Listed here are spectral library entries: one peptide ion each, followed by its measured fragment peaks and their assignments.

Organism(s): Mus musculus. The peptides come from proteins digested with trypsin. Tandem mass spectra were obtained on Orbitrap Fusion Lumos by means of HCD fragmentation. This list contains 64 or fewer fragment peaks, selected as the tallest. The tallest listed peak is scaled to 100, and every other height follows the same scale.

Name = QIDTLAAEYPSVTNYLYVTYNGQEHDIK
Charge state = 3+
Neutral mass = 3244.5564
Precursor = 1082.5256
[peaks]
136.075 <36%> Y immonium
197.129 <43%>
214.155 <51%> a2+
215.140 <20%>
225.124 <15%> b2-NH3+
242.150 <18%> b2+
266.150 <17%>
272.125 <15%> internal-AAE
286.142 <14%>
312.157 <21%> internal-IDT-H2O
330.164 <20%> internal-IDT
339.169 <16%> b3-H2O+
340.155 <15%> b3-NH3+
357.187 <13%>
367.201 <17%>
379.163 <13%> internal-TNY
385.211 <20%> internal-LAAE
401.206 <15%> internal-DTLA
423.192 <39%>
440.220 <29%> b4-H2O+
441.203 <46%> b4-NH3+
458.229 <20%> b4+
482.258 <29%>
499.257 <15%>
500.270 <15%>
512.283 <32%> y4+
536.276 <20%>
553.302 <15%> b5-H2O+
554.289 <24%>
571.324 <13%>
624.333 <14%> b6-H2O+
625.325 <21%> b6-NH3+
641.326 <15%> y5+
662.320 <28%> internal-PSVTNY
786.448 <30%>
824.420 <20%> b8-H2O+
825.400 <19%> b8-NH3+
826.408 <34%> y7+
842.427 <14%> b8+
940.452 <34%> y8+
945.377 <19%>
984.587 <33%>
987.486 <20%> b9-H2O+
1074.047 <24%>
1084.621 <85%>
1103.514 <38%> y9+
1121.553 <22%>
1199.645 <16%>
1204.564 <83%> y10+
1207.507 <15%>
1232.698 <31%>
1269.678 <16%>
1270.681 <26%>
1303.630 <54%> y11+
1369.759 <61%>
1466.693 <68%> y12+
1564.873 <36%>
1565.870 <100%>
1579.778 <38%> y13+
1742.814 <15%>
1743.854 <15%>
1857.901 <13%>
1957.894 <18%>
1958.942 <22%>
Match confidence: 99%

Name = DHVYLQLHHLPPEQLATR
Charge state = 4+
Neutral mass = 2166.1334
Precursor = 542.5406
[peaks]
120.081 <8%>
157.134 <9%>
175.119 <33%> y1+
183.149 <22%>
195.113 <9%>
197.129 <47%>
211.144 <27%>
225.123 <18%>
227.103 <9%>
230.078 <15%>
253.093 <41%> b2+
276.167 <12%> y2+
288.203 <11%>
310.213 <12%>
324.156 <25%> internal-PPE
340.152 <15%>
347.205 <60%> y3+
352.162 <30%> b3+
355.191 <11%>
389.252 <44%>
397.174 <21%>
408.191 <10%>
419.226 <22%>
426.201 <12%>
452.222 <15%>
454.197 <37%>
456.253 <8%> y8++
460.289 <64%> y4+
470.797 <56%>
500.281 <14%>
515.229 <11%> b4+
518.295 <97%> internal-YLQL
532.309 <26%>
533.798 <9%>
558.293 <16%>
571.322 <29%> y5-NH3+
572.292 <70%> b9++
588.348 <44%> y5+
614.834 <17%>
628.312 <8%> b5+
628.831 <59%> b10++
631.378 <100%>
682.353 <10%>
688.399 <40%>
699.378 <8%> y6-H2O+
717.390 <13%> y6+
730.445 <72%>
742.395 <10%>
745.421 <51%>
756.368 <12%> b6+
790.909 <9%>
797.417 <9%> y7-NH3+
814.443 <15%> y7+
842.436 <16%>
843.522 <21%>
860.445 <28%>
869.447 <13%> b7+
899.444 <8%>
900.446 <23%>
905.497 <10%>
940.577 <12%>
1006.508 <21%> b8+
1143.568 <12%> b9+
1256.647 <17%> b10+
Match confidence: 99%

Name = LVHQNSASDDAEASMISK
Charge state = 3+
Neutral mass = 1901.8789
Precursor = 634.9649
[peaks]
120.080 <28%>
129.101 <53%> y1-H2O+
147.112 <36%> y1+
157.096 <30%>
159.076 <21%> internal-SA
175.118 <23%>
185.163 <19%> a2+
201.087 <19%> internal-AE
203.065 <30%> internal-SD
217.134 <32%>
229.099 <27%>
234.144 <85%> y2+
241.101 <26%>
245.128 <22%>
248.159 <22%>
266.126 <26%> internal-HQ
272.107 <29%>
276.155 <24%>
318.093 <35%> internal-SDD
331.174 <21%> b6-H2O++
340.184 <30%> b6++
347.229 <52%> y3+
350.219 <51%> b3+
353.189 <28%>
359.213 <19%>
376.169 <26%>
388.169 <23%>
401.154 <21%>
407.230 <37%>
477.216 <22%>
478.274 <55%> b4+
487.288 <33%>
488.282 <61%>
489.246 <57%>
491.233 <22%>
534.240 <34%> b10++
538.255 <20%>
542.775 <41%>
561.267 <22%>
565.303 <70%> y5+
582.279 <20%>
591.306 <19%>
592.319 <42%> b5+
617.344 <87%>
618.329 <20%> y6-H2O+
661.337 <27%> b6-H2O+
679.352 <46%> b6+
732.381 <28%> b7-H2O+
747.373 <24%> y7-H2O+
750.387 <50%> b7+
765.381 <100%> y7+
836.407 <44%> y8+
837.400 <24%>
845.416 <24%>
855.338 <20%>
951.441 <27%> y9+
971.509 <25%>
987.485 <42%>
1066.492 <19%> y10+
1067.485 <50%> b10+
1084.533 <62%>
1138.520 <20%> b11+
1153.495 <22%> y11+
1223.667 <41%>
Match confidence: 99%

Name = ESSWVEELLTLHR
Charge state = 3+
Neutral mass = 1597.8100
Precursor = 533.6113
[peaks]
120.081 <5%>
126.055 <9%>
130.065 <6%>
132.080 <6%>
136.076 <6%>
159.092 <58%> W immonium
171.077 <13%>
175.119 <21%> y1+
187.087 <15%>
189.087 <12%> a2+
199.072 <12%> b2-H2O+
201.123 <17%> internal-VE-CO
215.140 <5%> internal-LT
217.082 <7%> b2+
228.114 <9%>
229.119 <25%> internal-VE
231.098 <5%> internal-EE-CO
233.128 <11%>
241.083 <7%> internal-EE-H2O
246.124 <22%> internal-SW-CO
256.112 <6%>
258.160 <15%> internal-WV-CO
259.093 <16%> internal-EE
261.124 <5%>
263.659 <8%> y4++
274.120 <32%> internal-SW
286.157 <5%> internal-WV
312.179 <24%> y2+
320.202 <7%> y5++
354.167 <5%> internal-EEL-H2O
358.162 <18%> internal-VEE
372.178 <9%> internal-EEL
373.187 <5%> internal-SWV
376.745 <8%> y6++
408.179 <5%>
425.263 <32%> y3+
426.185 <5%>
426.899 <5%>
432.258 <7%> y7-H2O++
441.266 <9%> y7++
444.190 <38%>
454.175 <17%>
471.248 <7%> internal-VEEL
472.185 <21%> b4-H2O+
487.777 <7%>
496.782 <26%> y8-H2O++
505.788 <25%> y8++
526.311 <100%> y4+
555.322 <39%> y9++
571.252 <5%> b5-H2O+
639.395 <80%> y5+
639.849 <7%> y10-NH3++
640.386 <12%>
648.359 <7%> y10++
659.405 <5%>
691.874 <5%> y11++
752.478 <46%> y6+
806.479 <11%>
863.514 <6%> y7-H2O+
881.521 <55%> y7+
969.532 <6%>
992.554 <9%> y8-H2O+
1010.562 <55%> y8+
1109.629 <22%> y9+
Match confidence: 99%

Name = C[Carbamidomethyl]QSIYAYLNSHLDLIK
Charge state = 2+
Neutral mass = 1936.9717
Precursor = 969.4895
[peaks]
120.080 <21%>
129.102 <37%> y1-H2O+
133.043 <32%> a1+
136.076 <28%> Y immonium
147.113 <17%> y1+
175.119 <16%>
178.064 <39%>
181.061 <13%>
186.124 <15%>
198.087 <14%>
201.124 <12%> internal-SI
212.102 <13%>
260.088 <19%>
283.176 <43%>
289.097 <78%> b2+
331.127 <18%>
358.120 <63%> b3-H2O+
359.101 <16%> b3-NH3+
376.130 <64%> b3+
384.151 <16%>
402.161 <28%>
453.196 <13%>
471.205 <43%> b4-H2O+
537.324 <12%>
538.313 <12%>
539.328 <35%>
611.321 <12%>
680.344 <15%>
681.353 <17%>
702.393 <46%>
738.444 <14%> y6+
757.404 <20%>
765.441 <15%>
825.487 <23%> y7+
843.405 <13%>
904.438 <14%>
914.438 <22%>
919.527 <13%>
922.484 <12%> y8-NH3+
939.518 <31%> y8+
956.491 <16%>
974.477 <21%>
1027.514 <20%>
1052.592 <32%> y9+
1077.520 <19%>
1138.544 <17%>
1140.575 <12%>
1190.585 <21%>
1215.666 <53%> y10+
1267.599 <15%>
1286.705 <66%> y11+
1303.669 <29%>
1344.744 <13%>
1366.687 <21%>
1368.735 <16%>
1431.742 <12%> y12-H2O+
1449.775 <100%> y12+
1456.813 <14%>
1457.740 <13%>
1562.877 <23%> y13+
1649.882 <40%> y14+
1665.788 <65%>
1666.755 <14%>
1947.975 <22%>
Match confidence: 99%

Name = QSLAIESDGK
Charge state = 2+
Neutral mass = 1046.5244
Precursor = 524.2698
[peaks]
120.081 <3%>
129.102 <15%> y1-H2O+
130.086 <6%> y1-NH3+
131.118 <5%>
136.076 <5%>
143.118 <8%>
147.113 <16%> y1+
158.092 <4%>
159.077 <4%>
169.061 <11%>
171.113 <5%>
175.119 <20%>
187.071 <20%>
198.088 <6%> b2-H2O+
204.134 <11%> y2+
226.082 <3%>
229.127 <5%>
237.124 <19%>
242.150 <6%>
243.112 <3%>
246.157 <38%>
254.150 <16%>
260.197 <25%>
265.119 <34%>
282.146 <15%>
294.149 <3%>
299.172 <11%>
300.158 <4%>
311.171 <4%> b3-H2O+
312.158 <7%> b3-NH3+
319.163 <3%> y3+
357.185 <5%>
365.670 <15%>
366.164 <3%>
375.200 <26%>
382.207 <6%> b4-H2O+
383.195 <5%> b4-NH3+
406.195 <9%> y4+
410.204 <5%>
423.261 <4%>
470.261 <3%>
506.242 <40%>
507.234 <7%>
515.264 <13%> precursor-H2O++
517.225 <5%> y5-H2O+
535.236 <15%> y5+
603.255 <17%>
620.282 <100%>
631.254 <5%>
648.320 <13%> y6+
714.287 <12%>
719.355 <14%> y7+
730.328 <8%>
731.314 <49%>
748.340 <67%>
759.309 <14%>
762.380 <4%>
826.394 <5%> b8-H2O+
832.433 <7%> y8+
861.422 <9%>
901.435 <3%> b9+
918.445 <10%>
919.467 <5%> y9+
934.419 <8%>
Match confidence: 99%